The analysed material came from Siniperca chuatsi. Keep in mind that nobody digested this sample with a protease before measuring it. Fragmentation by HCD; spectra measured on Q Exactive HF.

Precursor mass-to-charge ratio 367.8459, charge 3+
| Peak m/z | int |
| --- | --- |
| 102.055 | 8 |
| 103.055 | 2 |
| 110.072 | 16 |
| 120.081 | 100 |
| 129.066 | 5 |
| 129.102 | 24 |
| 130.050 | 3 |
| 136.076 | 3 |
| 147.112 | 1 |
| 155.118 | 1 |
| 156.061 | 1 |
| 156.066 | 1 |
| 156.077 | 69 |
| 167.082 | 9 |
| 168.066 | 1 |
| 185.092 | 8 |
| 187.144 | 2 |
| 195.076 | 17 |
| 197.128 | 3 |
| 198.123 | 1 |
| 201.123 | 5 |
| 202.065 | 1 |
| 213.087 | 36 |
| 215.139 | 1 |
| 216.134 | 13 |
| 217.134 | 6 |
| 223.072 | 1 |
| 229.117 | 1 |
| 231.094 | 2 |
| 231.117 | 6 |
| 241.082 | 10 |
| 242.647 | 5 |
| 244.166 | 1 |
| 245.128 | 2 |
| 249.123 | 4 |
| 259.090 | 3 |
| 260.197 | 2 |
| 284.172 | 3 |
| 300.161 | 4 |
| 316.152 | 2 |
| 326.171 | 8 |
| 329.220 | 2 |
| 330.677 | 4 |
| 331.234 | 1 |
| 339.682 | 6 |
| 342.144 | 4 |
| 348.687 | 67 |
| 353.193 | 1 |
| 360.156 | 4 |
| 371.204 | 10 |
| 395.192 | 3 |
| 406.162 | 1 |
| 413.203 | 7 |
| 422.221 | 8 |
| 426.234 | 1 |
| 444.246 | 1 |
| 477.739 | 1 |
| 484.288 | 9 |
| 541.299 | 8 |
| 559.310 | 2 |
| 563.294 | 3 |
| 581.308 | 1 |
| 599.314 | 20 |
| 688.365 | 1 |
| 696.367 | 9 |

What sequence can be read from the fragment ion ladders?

The 3+ precursor ion, m/z 367.8459, has neutral mass 1100.516 Da.

For the y series, read from the C-terminus and start from water plus a proton (19.018):
y1 156.077: +137.059 = H
y2 284.172: +128.095 = K
y3 371.204: +87.032 = S
y4 484.288: +113.084 = L/I
y5 599.314: +115.026 = D
y6 696.367: +97.053 = P
The gap from the last y ion to the whole peptide (MH+) is 405.16, which corresponds to a stretch that the mass alone does not identify

Series: b; read from: N-terminus; start: a proton (1.007):
b2 259.090: +258.083 = maybe E + E
b3 406.162: +147.072 = F

These singly charged ions give only part of the sequence: [gap 258.083]FPDLSKH. Each L may be isoleucine.

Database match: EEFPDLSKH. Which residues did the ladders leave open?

258.083 Da is EE, whose residues add up to 258.085.
Total: 1100.514 Da calculated, 1100.516 Da from the precursor.

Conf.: near certain, 99%
Assigned peaks: 120.081 is imm F; 156.077 is y1; 348.687 is y6 2+; 213.087 is int(PD); 599.314 is y5; 110.072 is imm H; 216.134 is int(SK); 241.082 is b2-H2O; 371.204 is y3; 484.288 is y4; 696.367 is y6; 326.171 is int(PDL); 422.221 is y7 2+; 185.092 is int(PD-CO); 102.055 is a1; 541.299 is int(PDLSK); 413.203 is int(PDLS); 339.682 is y6-H2O 2+; 217.134 is int(FP-CO); 201.123 is int(LS); 242.647 is y4 2+; 360.156 is int(FPD); 300.161 is y5 2+; 284.172 is y2; 259.090 is b2; 231.094 is a2; 316.152 is int(DLS); 329.220 is int(LSK); 245.128 is int(FP); 198.123 is int(SK-H2O); 444.246 is int(DLSK); 477.739 is y8-H2O 2+; 229.117 is int(DL); 581.308 is y5-H2O; 406.162 is b3; 353.193 is y3-H2O